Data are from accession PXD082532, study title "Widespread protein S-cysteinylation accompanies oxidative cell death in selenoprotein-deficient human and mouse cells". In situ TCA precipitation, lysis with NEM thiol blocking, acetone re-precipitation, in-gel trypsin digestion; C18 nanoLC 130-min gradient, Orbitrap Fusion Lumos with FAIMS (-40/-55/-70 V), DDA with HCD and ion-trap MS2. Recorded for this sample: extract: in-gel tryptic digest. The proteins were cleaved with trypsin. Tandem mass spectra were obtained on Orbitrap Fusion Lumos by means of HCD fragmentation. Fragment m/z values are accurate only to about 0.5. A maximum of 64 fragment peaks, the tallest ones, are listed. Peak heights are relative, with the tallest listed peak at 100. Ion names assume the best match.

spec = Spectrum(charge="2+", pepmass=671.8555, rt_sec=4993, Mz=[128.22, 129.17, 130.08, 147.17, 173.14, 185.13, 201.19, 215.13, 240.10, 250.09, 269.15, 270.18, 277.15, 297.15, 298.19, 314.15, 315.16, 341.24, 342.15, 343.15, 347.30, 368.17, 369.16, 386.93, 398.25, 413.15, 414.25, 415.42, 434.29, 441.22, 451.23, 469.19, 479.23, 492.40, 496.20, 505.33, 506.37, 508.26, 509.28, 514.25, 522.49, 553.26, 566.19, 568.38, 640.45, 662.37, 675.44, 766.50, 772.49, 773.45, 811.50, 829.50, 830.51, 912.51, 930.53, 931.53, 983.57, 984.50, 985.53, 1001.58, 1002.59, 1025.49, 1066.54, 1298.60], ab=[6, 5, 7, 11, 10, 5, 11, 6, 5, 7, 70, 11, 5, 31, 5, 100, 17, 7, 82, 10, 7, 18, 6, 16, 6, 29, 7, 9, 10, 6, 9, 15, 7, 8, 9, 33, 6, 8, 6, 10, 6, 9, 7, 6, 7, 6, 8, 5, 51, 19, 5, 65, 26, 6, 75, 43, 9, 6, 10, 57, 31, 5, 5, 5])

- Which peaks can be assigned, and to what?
  130.08 y1-NH3, 147.17 y1, 201.19 a1, 314.15 a2, 342.15 b2, 347.30 y3, 386.93 y8(2+), 413.15 b3, 414.25 b3+i, 415.42 y9(2+), 434.29 y4, 492.40 y11-H2O(2+), 496.20 b4-H2O, 505.33 y5, 506.37 y5+i, 514.25 b4, 553.26 b5-H2O, 675.44 y7, 772.49 y8, 773.45 y8+i, 811.50 y9-H2O, 829.50 y9, 830.51 y9+i, 912.51 y10-H2O, 930.53 y10, 931.53 y10+i, 983.57 y11-H2O, 1001.58 y11, 1002.59 y11+i

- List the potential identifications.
  C(+125.05)LATGPGIASTVK
Probability: 99%
Lower-ranked matches: none found